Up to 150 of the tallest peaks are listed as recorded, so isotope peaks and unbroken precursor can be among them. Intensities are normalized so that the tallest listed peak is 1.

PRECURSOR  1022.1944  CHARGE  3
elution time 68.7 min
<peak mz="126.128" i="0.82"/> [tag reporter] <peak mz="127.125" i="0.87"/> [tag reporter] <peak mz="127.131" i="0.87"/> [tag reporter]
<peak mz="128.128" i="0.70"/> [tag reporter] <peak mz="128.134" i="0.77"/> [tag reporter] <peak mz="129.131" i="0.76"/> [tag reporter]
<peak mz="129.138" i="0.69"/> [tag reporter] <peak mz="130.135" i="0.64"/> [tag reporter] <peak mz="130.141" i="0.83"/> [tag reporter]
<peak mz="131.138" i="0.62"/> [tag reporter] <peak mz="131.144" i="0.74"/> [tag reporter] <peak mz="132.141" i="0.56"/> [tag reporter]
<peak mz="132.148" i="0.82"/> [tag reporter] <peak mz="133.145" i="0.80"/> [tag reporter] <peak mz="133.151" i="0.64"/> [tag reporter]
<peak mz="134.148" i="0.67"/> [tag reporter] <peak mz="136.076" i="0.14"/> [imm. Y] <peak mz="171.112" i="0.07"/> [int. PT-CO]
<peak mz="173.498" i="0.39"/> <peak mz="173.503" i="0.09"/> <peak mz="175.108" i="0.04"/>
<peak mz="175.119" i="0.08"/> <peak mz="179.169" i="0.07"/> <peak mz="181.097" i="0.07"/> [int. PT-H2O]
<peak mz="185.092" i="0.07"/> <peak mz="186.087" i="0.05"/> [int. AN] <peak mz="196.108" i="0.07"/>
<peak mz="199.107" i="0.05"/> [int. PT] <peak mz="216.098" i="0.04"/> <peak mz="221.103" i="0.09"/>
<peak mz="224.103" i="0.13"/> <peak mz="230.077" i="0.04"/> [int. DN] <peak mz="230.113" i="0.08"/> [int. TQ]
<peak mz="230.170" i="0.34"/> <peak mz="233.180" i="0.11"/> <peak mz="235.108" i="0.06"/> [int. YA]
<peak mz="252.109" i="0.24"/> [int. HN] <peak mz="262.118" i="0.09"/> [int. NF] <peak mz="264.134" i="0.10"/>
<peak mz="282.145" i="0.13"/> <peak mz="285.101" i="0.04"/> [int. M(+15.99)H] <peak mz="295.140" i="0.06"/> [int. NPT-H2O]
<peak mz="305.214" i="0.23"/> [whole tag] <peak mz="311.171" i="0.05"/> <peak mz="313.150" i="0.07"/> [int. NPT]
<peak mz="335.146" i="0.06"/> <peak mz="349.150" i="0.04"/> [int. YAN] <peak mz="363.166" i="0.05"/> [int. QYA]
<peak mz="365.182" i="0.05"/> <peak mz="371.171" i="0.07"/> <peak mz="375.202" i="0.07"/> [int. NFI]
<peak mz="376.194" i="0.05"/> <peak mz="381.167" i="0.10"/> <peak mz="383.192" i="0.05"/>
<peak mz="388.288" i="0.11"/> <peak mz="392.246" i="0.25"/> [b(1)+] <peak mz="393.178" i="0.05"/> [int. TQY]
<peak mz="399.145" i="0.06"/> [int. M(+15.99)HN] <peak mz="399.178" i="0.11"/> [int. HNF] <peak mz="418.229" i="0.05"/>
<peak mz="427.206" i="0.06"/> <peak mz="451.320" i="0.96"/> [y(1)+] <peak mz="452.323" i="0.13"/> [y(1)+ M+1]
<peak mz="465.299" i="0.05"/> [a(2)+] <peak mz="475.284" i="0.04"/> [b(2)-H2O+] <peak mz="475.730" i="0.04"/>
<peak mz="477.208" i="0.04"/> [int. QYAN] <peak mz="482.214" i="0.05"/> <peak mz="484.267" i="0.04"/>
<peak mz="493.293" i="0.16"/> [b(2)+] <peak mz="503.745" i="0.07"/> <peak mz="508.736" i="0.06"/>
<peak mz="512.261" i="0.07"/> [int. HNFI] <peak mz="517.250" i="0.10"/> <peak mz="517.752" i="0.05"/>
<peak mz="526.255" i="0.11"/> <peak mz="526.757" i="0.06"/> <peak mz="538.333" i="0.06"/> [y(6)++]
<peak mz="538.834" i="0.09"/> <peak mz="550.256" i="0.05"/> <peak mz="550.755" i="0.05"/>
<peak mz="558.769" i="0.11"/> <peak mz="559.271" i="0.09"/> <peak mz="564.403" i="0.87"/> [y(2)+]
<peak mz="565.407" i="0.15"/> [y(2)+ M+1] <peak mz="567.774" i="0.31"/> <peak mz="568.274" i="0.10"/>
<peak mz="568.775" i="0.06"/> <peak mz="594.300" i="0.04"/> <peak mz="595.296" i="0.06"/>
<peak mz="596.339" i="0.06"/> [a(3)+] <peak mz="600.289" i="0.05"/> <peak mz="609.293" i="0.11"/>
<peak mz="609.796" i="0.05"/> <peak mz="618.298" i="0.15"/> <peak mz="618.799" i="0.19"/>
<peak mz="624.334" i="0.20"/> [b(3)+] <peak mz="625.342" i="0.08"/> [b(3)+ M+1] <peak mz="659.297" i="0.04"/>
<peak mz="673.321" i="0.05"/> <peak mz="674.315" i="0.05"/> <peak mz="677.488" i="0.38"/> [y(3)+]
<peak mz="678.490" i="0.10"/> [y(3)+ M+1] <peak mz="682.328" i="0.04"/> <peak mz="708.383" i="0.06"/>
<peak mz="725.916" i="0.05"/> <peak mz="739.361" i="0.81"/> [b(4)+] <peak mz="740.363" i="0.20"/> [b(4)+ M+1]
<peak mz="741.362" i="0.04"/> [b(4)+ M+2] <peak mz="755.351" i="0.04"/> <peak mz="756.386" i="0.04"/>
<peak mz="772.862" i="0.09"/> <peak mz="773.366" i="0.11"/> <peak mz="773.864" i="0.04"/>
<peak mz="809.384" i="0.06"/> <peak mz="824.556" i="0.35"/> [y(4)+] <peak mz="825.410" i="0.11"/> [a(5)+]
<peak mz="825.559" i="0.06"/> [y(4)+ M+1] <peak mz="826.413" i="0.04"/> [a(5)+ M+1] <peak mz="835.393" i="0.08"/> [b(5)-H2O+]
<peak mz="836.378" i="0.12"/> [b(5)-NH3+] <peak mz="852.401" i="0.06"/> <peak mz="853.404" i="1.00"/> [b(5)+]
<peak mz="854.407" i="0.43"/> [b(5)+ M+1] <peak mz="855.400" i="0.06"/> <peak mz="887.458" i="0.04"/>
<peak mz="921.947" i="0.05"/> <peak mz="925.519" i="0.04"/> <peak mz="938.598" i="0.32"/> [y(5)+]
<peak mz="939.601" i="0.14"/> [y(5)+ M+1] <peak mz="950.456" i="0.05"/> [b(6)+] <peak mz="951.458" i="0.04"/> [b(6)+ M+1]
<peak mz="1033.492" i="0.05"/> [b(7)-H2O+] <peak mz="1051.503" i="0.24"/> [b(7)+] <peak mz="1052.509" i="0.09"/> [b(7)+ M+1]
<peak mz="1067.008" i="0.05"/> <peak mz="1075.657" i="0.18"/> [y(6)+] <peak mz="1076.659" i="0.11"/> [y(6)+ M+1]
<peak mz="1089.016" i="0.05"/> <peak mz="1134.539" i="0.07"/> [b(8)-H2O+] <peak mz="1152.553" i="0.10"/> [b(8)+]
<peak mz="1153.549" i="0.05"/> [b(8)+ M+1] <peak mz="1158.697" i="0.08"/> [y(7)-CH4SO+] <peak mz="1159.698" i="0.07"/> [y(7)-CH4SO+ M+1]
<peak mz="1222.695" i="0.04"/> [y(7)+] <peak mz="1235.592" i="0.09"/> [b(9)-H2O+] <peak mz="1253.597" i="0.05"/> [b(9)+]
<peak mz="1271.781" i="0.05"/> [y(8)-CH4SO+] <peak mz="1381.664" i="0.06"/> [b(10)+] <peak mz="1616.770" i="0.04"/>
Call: (+304.21)-STMDNPTTTQYANLM(+15.99)HNFILK(+304.21)
Confidence: 99%
Modifications: a TMTpro tag on the N-terminus, oxidation on M15 and a TMTpro tag on K21 | Formula: C122[13C]14H216N30[15N]4O41S2 | Mass error: -1.3 ppm | Explained intensity: 80% | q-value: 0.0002 | Protein: Dynein light chain roadblock-type 1 (Dynlrb1, P62628) | Location: 32-52 | Species: Rattus norvegicus

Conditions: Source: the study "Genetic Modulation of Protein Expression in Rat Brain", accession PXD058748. Source organism: Rattus norvegicus. Recorded for this sample: material: whole brain. Cleaved with trypsin. Peptides were fragmented with HCD and the spectra were recorded on Orbitrap Fusion.